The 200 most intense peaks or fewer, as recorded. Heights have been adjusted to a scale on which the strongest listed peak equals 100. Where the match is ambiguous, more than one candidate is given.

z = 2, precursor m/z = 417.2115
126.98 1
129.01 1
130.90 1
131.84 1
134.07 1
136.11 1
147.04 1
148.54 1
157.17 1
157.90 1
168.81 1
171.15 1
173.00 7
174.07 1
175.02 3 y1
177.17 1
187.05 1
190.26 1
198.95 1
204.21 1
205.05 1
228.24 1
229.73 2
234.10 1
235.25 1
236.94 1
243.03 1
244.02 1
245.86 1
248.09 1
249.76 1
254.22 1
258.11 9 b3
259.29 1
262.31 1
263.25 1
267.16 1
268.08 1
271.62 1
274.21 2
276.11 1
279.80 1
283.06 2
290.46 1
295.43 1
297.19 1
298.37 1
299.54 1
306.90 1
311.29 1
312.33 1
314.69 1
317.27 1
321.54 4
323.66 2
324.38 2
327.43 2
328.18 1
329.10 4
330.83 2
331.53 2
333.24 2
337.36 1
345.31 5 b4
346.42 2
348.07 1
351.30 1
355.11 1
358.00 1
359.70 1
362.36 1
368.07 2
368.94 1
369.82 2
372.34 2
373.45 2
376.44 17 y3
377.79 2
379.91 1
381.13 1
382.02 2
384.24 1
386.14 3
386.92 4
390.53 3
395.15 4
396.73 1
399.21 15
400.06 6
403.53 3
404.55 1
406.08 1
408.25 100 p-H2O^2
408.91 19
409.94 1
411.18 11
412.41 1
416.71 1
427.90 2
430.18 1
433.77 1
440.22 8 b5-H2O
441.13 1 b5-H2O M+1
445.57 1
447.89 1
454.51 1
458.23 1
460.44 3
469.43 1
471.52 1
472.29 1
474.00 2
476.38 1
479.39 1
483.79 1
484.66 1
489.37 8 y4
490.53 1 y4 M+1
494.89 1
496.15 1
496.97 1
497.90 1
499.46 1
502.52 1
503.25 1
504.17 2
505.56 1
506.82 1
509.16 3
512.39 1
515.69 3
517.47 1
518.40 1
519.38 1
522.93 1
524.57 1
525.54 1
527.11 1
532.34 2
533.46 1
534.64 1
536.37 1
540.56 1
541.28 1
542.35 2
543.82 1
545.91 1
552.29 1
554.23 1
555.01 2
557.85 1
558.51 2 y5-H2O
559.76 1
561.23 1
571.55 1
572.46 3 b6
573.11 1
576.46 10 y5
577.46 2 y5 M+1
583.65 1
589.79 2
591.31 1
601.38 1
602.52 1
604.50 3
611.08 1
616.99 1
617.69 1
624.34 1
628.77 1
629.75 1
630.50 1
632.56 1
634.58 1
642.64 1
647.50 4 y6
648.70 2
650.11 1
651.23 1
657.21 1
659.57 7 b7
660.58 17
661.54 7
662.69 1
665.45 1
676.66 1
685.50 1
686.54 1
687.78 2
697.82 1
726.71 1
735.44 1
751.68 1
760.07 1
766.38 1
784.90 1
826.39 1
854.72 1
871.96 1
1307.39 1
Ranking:
* S(fo)AASLNSR (favoured, 80%)
* (fo)-SAASLNSR (outside chance, 5%)
Too few site-determining ions to place the modification firmly.
Observed mass: 832.408 Da

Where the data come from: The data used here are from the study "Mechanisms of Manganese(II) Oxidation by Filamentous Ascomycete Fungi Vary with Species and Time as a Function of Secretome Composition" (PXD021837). Three Mn(II)-oxidizing Ascomycete fungi were grown in liquid acetate-yeast extract medium with Mn(II), and their cell-free secretomes were harvested after 7, 14 or 21 days to study how Mn(II) oxidation varies by species and secretome age. Mn(II)-oxidizing bands from native gels were cut and analysed by LC-MS/MS to identify candidate Mn(II)-oxidizing enzymes. These runs are from the second time point, one replicate per species. Culture filtrates (0.45 µm) concentrated on 10 kDa filters; native PAGE, Leucoberbelin blue-stained Mn-oxidizing bands excised, in-gel trypsin digestion; nanoLC-MS/MS on LTQ Orbitrap Velos. Digestion of the proteins employed trypsin. MS2 resolution: low (0.5 m/z tolerance).